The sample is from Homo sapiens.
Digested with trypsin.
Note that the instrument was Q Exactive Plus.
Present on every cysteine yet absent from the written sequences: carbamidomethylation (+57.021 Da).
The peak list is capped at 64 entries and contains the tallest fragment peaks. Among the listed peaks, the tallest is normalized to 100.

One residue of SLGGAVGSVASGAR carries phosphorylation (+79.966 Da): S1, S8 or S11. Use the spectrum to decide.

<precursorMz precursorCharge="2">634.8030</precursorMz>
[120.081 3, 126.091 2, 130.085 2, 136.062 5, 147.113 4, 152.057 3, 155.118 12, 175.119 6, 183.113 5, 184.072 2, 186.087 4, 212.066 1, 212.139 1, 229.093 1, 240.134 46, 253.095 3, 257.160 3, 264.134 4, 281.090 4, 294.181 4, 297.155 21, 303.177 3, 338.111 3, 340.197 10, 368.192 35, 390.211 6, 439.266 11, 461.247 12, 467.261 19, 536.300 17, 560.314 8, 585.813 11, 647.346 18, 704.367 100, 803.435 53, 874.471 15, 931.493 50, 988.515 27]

Position of the modification: S1. Written out: S[Phospho]LGGAVGSVASGAR. Localization to S1 is in line with y8 at 704.367, y9 at 803.435 and y11 at 931.493; localization to S8 is not. The site that agrees with y8 at 704.367, y9 at 803.435 and y11 at 931.493 is S1 and not S11.

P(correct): 99%
Identified fragments: 175.119: y1, 303.177: y3, 390.211: y4, 461.247: y5, 560.314: y6, 647.346: y7, 704.367: y8, 803.435: y9, 874.471: y10, 931.493: y11, 988.515: y12, 281.090: b2, 338.111: b3, 183.113: b2-98, 240.134: b3-98, 297.155: b4-98, 368.192: b5-98, 467.261: b6-98, 253.095: a2, 585.813: prec-98^2, 186.087: int(GGA)